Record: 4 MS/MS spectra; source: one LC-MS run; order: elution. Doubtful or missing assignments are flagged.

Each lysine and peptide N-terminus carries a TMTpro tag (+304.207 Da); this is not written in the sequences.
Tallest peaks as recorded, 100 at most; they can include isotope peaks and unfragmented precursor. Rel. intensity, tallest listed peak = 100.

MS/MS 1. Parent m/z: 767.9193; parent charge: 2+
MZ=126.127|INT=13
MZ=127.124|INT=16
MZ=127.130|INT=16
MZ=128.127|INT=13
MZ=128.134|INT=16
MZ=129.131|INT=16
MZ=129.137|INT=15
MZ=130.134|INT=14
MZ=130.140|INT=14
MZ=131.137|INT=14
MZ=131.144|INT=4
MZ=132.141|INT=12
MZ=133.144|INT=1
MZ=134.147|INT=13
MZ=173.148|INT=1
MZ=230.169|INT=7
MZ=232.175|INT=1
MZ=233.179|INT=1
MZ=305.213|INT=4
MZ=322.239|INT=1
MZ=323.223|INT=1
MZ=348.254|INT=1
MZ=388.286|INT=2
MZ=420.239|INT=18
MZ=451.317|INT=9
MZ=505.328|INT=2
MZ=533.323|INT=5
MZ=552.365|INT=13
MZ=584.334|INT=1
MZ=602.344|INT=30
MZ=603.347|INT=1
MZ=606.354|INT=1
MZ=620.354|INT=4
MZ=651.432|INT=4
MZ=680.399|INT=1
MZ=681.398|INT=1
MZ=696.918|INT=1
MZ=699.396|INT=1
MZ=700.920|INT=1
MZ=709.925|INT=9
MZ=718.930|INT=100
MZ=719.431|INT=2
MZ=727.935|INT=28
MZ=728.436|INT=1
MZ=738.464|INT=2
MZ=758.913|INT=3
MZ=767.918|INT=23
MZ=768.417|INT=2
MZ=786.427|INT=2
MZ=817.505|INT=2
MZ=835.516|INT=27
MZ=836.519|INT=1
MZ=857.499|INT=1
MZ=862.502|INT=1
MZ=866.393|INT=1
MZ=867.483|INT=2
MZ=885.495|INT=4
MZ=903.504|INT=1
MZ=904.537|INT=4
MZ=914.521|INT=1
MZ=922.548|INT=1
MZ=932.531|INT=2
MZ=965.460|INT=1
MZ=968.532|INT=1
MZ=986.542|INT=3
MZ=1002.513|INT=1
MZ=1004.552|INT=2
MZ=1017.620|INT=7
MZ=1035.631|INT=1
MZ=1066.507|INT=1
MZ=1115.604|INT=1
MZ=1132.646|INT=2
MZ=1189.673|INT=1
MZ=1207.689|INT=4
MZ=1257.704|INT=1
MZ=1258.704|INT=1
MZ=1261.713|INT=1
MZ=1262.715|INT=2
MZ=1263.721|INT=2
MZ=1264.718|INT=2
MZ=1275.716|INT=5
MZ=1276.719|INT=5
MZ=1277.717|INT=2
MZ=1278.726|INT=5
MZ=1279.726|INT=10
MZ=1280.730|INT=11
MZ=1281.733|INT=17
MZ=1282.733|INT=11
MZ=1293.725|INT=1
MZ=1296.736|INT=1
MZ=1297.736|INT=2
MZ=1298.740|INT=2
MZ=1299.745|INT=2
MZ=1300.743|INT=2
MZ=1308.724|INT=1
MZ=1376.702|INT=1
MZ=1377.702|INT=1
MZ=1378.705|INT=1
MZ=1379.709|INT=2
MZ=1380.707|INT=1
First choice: DIS(+79.97)PSVTK - firm
Calculated monoisotopic mass: 1533.8301 Da
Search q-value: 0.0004
Neutral mass: 1533.824 Da
Stretches of unproven order: none
Peak assignments: [(451.317, "y1"), (552.365, "y2"), (651.432, "y3"), (738.464, "y4"), (835.516, "y5"), (1002.513, "y6"), (1115.604, "y7"), (420.239, "b1"), (533.323, "b2"), (817.505, "y5-H2O"), (904.537, "y6-H3PO4"), (1017.620, "y7-H3PO4"), (602.344, "b3-H3PO4"), (699.396, "b4-H3PO4"), (786.427, "b5-H3PO4"), (866.393, "b5-H2O"), (885.495, "b6-H3PO4"), (965.460, "b6-H2O"), (986.542, "b7-H3PO4"), (1066.507, "b7-H2O"), (505.328, "a2"), (718.930, "parent-H3PO4 2+"), (758.913, "parent-H2O 2+"), (767.918, "parent 2+"), (305.213, "cleaved tag"), (126.127, "reporter ion"), (127.124, "reporter ion"), (127.130, "reporter ion"), (128.127, "reporter ion"), (128.134, "reporter ion"), (129.131, "reporter ion"), (129.137, "reporter ion"), (130.134, "reporter ion"), (130.140, "reporter ion"), (131.137, "reporter ion"), (131.144, "reporter ion"), (132.141, "reporter ion"), (133.144, "reporter ion"), (134.147, "reporter ion"), (603.347, "b3-H3PO4 isotope"), (719.431, "parent-H3PO4 2+ isotope"), (768.417, "parent 2+ isotope"), (836.519, "y5 isotope")]

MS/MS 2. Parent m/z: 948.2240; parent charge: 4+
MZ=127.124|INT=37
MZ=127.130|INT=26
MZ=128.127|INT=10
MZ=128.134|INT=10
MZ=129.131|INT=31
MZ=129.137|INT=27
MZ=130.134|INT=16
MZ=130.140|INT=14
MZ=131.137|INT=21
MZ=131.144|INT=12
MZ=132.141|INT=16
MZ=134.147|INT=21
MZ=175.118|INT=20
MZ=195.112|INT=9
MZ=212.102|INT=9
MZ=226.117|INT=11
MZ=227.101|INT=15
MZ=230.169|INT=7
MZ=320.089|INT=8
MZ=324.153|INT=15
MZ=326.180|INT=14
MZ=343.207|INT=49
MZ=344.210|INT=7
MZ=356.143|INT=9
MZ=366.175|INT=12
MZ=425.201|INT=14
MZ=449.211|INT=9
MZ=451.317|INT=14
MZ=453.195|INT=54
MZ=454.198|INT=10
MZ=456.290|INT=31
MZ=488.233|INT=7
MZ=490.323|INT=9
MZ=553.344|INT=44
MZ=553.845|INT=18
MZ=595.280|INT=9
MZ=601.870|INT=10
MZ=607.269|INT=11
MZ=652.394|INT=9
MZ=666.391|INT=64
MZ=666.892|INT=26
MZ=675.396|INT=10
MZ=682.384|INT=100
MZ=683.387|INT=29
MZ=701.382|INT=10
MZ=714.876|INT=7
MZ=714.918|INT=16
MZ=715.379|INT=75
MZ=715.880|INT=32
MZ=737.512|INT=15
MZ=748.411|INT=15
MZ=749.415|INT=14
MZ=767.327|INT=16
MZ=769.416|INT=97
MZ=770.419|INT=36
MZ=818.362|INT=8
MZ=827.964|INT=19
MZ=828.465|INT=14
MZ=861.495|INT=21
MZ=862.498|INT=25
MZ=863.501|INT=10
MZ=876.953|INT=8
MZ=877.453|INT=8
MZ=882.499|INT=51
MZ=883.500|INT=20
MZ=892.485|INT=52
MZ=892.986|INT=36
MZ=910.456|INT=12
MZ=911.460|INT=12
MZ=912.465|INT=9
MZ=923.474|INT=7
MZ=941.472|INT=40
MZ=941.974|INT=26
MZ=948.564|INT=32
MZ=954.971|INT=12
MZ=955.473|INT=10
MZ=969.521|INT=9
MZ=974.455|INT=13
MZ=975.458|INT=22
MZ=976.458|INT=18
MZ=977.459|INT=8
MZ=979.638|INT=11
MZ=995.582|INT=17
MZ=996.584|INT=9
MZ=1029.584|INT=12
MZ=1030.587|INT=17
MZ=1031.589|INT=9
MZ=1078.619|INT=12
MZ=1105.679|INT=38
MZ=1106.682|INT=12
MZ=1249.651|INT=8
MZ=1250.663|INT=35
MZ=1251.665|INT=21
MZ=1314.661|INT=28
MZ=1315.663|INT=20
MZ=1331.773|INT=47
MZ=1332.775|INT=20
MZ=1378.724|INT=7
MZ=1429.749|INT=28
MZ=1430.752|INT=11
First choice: KLEGS(+79.97)PEPPEEPGPNTQGDM(+15.99)LLSPELPAR - good
Calculated monoisotopic mass: 3788.8829 Da
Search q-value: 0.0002
Neutral mass: 3788.867 Da
Stretches of unproven order: L2-E3, G4-E7, P8-E10, P12-Q17, G18-M20, P24-E25, P27-A28
Peak assignments: [(175.118, "y1"), (343.207, "y3"), (456.290, "y4"), (682.384, "y6"), (769.416, "y7"), (882.499, "y8"), (995.582, "y9"), (1314.661, "y12"), (954.971, "y18 2+"), (737.512, "b1"), (979.638, "b3"), (490.323, "b3 2+"), (1429.749, "b7"), (715.379, "b7 2+"), (876.953, "b10 2+"), (941.472, "b11 2+"), (326.180, "y3-NH3"), (1078.619, "y10-CH4SO"), (1250.663, "y12-CH4SO"), (1378.724, "y13-CH4SO"), (1105.679, "b5-H3PO4"), (553.344, "b5-H3PO4 2+"), (601.870, "b6-H3PO4 2+"), (1331.773, "b7-H3PO4"), (666.391, "b7-H3PO4 2+"), (714.918, "b8-H3PO4 2+"), (827.964, "b10-H3PO4 2+"), (892.485, "b11-H3PO4 2+"), (969.521, "b13-H3PO4 2+"), (195.112, "PP internal"), (212.102, "PN internal"), (227.101, "PE internal"), (320.089, "GDM(+15.99) internal"), (324.153, "PEP internal"), (356.143, "PEE internal"), (366.175, "PGPN internal"), (453.195, "EPPE internal"), (595.280, "PGPNTQ internal"), (607.269, "PPEEPG internal"), (127.124, "reporter ion"), (127.130, "reporter ion"), (128.127, "reporter ion"), (128.134, "reporter ion"), (129.131, "reporter ion"), (129.137, "reporter ion"), (130.134, "reporter ion"), (130.140, "reporter ion"), (131.137, "reporter ion"), (131.144, "reporter ion"), (132.141, "reporter ion"), (134.147, "reporter ion"), (344.210, "y3 isotope"), (454.198, "EPPE internal isotope"), (553.845, "b5-H3PO4 2+ isotope"), (666.892, "b7-H3PO4 2+ isotope"), (683.387, "y6 isotope"), (715.880, "b7 2+ isotope"), (770.419, "y7 isotope"), (828.465, "b10-H3PO4 2+ isotope"), (877.453, "b10 2+ isotope"), (883.500, "y8 isotope"), (892.986, "b11-H3PO4 2+ isotope"), (941.974, "b11 2+ isotope"), (955.473, "y18 2+ isotope"), (996.584, "y9 isotope"), (1106.682, "b5-H3PO4 isotope"), (1251.665, "y12-CH4SO isotope"), (1315.663, "y12 isotope"), (1332.775, "b7-H3PO4 isotope"), (1430.752, "b7 isotope")]

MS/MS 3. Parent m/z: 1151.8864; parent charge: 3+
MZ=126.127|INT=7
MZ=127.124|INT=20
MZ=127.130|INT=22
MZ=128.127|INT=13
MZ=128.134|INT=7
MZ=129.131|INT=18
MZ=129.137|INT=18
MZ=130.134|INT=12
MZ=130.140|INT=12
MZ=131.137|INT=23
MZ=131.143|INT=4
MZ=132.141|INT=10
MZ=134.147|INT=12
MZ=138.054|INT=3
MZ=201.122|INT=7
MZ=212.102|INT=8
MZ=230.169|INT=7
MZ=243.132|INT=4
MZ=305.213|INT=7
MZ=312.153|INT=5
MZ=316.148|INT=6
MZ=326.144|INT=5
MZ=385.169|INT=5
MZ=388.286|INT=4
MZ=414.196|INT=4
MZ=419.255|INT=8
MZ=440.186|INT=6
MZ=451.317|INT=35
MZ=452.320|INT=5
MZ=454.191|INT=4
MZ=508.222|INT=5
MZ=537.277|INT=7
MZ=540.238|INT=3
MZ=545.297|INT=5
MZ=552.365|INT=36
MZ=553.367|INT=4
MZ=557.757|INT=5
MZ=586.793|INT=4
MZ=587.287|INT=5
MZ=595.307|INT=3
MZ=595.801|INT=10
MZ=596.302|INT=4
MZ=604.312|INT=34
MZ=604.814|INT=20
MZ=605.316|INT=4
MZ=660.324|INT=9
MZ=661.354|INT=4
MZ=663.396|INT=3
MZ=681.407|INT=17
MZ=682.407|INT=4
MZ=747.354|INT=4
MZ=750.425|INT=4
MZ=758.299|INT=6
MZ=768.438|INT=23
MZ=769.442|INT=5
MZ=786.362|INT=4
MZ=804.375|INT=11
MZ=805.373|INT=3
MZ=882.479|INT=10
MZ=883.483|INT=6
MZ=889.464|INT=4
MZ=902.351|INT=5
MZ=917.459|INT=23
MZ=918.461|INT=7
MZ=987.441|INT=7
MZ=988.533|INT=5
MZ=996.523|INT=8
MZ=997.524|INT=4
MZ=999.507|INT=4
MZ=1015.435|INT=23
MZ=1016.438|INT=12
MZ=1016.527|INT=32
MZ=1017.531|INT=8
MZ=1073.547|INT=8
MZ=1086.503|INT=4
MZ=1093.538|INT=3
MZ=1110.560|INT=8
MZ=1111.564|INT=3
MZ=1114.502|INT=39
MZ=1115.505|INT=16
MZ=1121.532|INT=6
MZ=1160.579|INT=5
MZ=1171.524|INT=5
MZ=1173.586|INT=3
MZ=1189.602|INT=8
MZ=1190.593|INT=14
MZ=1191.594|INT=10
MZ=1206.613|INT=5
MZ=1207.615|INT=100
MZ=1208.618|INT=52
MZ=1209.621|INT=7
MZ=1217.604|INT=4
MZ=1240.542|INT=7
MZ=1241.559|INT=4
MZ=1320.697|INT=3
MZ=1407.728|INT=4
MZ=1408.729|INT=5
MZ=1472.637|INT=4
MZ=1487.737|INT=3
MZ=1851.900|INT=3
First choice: NGS(+79.97)DSGLVGSGSSISDLESLPNNNSETK - good
Calculated monoisotopic mass: 3452.6441 Da
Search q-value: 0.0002
Neutral mass: 3452.637 Da
Stretches of unproven order: G2-D4, S5-G6, S10-I14, S15-E18
Peak assignments: [(451.317, "y1"), (552.365, "y2"), (681.407, "y3"), (768.438, "y4"), (882.479, "y5"), (996.523, "y6"), (1110.560, "y7"), (1207.615, "y8"), (604.312, "y8 2+"), (1320.697, "y9"), (1407.728, "y10"), (1851.900, "y14"), (419.255, "b1"), (758.299, "b4"), (902.351, "b6"), (1015.435, "b7"), (1114.502, "b8"), (1171.524, "b9"), (663.396, "y3-H2O"), (750.425, "y4-H2O"), (1093.538, "y7-NH3"), (1189.602, "y8-H2O"), (1190.593, "y8-NH3"), (595.307, "y8-H2O 2+"), (595.801, "y8-NH3 2+"), (545.297, "b3-H3PO4"), (660.324, "b4-H3PO4"), (747.354, "b5-H3PO4"), (804.375, "b6-H3PO4"), (917.459, "b7-H3PO4"), (1016.527, "b8-H3PO4"), (1073.547, "b9-H3PO4"), (1160.579, "b10-H3PO4"), (1240.542, "b10-H2O"), (1217.604, "b11-H3PO4"), (987.441, "a7"), (1086.503, "a8"), (201.122, "SI internal"), (212.102, "PN internal"), (243.132, "LE internal"), (316.148, "ISD internal"), (326.144, "PNN internal"), (440.186, "PNNN internal"), (305.213, "cleaved tag"), (126.127, "reporter ion"), (127.124, "reporter ion"), (127.130, "reporter ion"), (128.127, "reporter ion"), (128.134, "reporter ion"), (129.131, "reporter ion"), (129.137, "reporter ion"), (130.134, "reporter ion"), (130.140, "reporter ion"), (131.137, "reporter ion"), (131.143, "reporter ion"), (132.141, "reporter ion"), (134.147, "reporter ion"), (452.320, "y1 isotope"), (553.367, "y2 isotope"), (596.302, "y8-NH3 2+ isotope"), (604.814, "y8 2+ isotope"), (605.316, "y8 2+ 2nd isotope"), (682.407, "y3 isotope"), (769.442, "y4 isotope"), (805.373, "b6-H3PO4 isotope"), (883.483, "y5 isotope"), (918.461, "b7-H3PO4 isotope"), (997.524, "y6 isotope"), (1016.438, "b7 isotope"), (1017.531, "b8-H3PO4 isotope"), (1111.564, "y7 isotope"), (1115.505, "b8 isotope"), (1191.594, "y8-NH3 isotope"), (1208.618, "y8 isotope"), (1209.621, "y8 2nd isotope"), (1408.729, "y10 isotope")]

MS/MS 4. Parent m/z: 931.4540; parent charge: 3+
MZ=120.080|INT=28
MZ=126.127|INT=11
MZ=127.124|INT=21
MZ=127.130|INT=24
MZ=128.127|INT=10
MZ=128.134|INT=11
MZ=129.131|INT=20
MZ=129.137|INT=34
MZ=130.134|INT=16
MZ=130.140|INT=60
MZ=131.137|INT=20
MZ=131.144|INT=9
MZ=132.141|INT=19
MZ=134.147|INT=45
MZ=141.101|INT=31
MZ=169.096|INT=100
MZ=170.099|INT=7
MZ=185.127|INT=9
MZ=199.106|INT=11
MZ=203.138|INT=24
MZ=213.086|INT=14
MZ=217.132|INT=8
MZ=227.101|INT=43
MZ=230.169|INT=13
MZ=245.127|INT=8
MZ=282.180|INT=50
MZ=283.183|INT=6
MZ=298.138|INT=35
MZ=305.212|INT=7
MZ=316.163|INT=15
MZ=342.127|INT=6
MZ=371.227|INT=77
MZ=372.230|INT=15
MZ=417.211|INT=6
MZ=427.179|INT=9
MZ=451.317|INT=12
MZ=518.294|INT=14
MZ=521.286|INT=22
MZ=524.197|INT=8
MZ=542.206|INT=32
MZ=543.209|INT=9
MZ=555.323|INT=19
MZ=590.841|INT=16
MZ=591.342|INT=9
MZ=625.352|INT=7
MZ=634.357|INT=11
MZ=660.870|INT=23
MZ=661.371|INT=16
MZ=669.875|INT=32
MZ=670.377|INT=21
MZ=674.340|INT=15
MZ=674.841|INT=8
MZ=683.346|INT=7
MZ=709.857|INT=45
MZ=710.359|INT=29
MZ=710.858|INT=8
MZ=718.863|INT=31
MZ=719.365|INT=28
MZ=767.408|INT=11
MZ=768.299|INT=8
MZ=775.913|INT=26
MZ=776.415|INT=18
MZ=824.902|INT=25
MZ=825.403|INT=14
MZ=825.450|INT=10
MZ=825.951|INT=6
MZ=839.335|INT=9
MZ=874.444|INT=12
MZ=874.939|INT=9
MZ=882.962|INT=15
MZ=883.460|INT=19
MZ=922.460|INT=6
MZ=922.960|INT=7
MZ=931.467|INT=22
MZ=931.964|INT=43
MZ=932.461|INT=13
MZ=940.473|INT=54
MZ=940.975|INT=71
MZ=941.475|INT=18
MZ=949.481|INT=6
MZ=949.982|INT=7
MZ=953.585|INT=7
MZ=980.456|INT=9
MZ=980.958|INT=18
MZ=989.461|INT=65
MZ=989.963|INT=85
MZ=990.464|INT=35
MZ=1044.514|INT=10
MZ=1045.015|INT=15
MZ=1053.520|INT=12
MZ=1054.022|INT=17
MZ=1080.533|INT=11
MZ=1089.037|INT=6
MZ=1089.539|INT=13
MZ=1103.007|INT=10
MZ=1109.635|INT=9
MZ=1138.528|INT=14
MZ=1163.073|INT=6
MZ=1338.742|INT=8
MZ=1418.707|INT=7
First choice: TDKSS(+79.97)ASAPDVDDPEAFPALA - tentative; or TDKS(+79.97)SASAPDVDDPEAFPALA - tentative
These differ only in where the modification sits.
Neutral mass: 2791.340 Da
Peak assignments (best match): [(203.138, "y2"), (371.227, "y4"), (518.294, "y5"), (521.286, "b2"), (953.585, "b3"), (683.346, "b7 2+"), (718.863, "b8 2+"), (824.902, "b10 2+"), (874.444, "b11 2+"), (989.461, "b13 2+"), (185.127, "y2-H2O"), (1109.635, "b5-H3PO4"), (555.323, "b5-H3PO4 2+"), (590.841, "b6-H3PO4 2+"), (634.357, "b7-H3PO4 2+"), (674.340, "b7-H2O 2+"), (1338.742, "b8-H3PO4"), (1418.707, "b8-H2O"), (669.875, "b8-H3PO4 2+"), (709.857, "b8-H2O 2+"), (775.913, "b10-H3PO4 2+"), (825.450, "b11-H3PO4 2+"), (882.962, "b12-H3PO4 2+"), (940.473, "b13-H3PO4 2+"), (980.456, "b13-H2O 2+"), (980.958, "b13-NH3 2+"), (1053.520, "b15-H3PO4 2+"), (1089.037, "b16-H3PO4 2+"), (141.101, "AP-CO internal"), (169.096, "AP internal"), (199.106, "PE-CO internal"), (213.086, "PD internal"), (217.132, "FP-CO internal"), (227.101, "PE internal"), (245.127, "FP internal"), (282.180, "PAL internal"), (298.138, "PEA internal"), (316.163, "AFP internal"), (342.127, "DPE internal"), (427.179, "PDVD internal"), (542.206, "PDVDD internal"), (120.080, "immonium F"), (305.212, "cleaved tag"), (126.127, "reporter ion"), (127.124, "reporter ion"), (127.130, "reporter ion"), (128.127, "reporter ion"), (128.134, "reporter ion"), (129.131, "reporter ion"), (129.137, "reporter ion"), (130.134, "reporter ion"), (130.140, "reporter ion"), (131.137, "reporter ion"), (131.144, "reporter ion"), (132.141, "reporter ion"), (134.147, "reporter ion"), (170.099, "AP internal isotope"), (283.183, "PAL internal isotope"), (372.230, "y4 isotope"), (543.209, "PDVDD internal isotope"), (591.342, "b6-H3PO4 2+ isotope"), (670.377, "b8-H3PO4 2+ isotope"), (674.841, "b7-H2O 2+ isotope"), (710.359, "b8-H2O 2+ isotope"), (710.858, "b8-H2O 2+ 2nd isotope"), (719.365, "b8 2+ isotope"), (776.415, "b10-H3PO4 2+ isotope"), (825.403, "b10 2+ isotope"), (825.951, "b11-H3PO4 2+ isotope"), (874.939, "b11 2+ isotope"), (883.460, "b12-H3PO4 2+ isotope"), (940.975, "b13-H3PO4 2+ isotope"), (941.475, "b13-H3PO4 2+ 2nd isotope"), (989.963, "b13 2+ isotope"), (990.464, "b13 2+ 2nd isotope"), (1054.022, "b15-H3PO4 2+ isotope"), (1089.539, "b16-H3PO4 2+ isotope")]

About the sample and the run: Phosphoproteomics runs (pSer/pThr/pTyr) of TMT-labelled multiplexed samples, acquired in several TMT batches, each fractionated before LC-MS. Experimental condition: fraction: 5. Digestion: trypsin. The fragmentation method was HCD.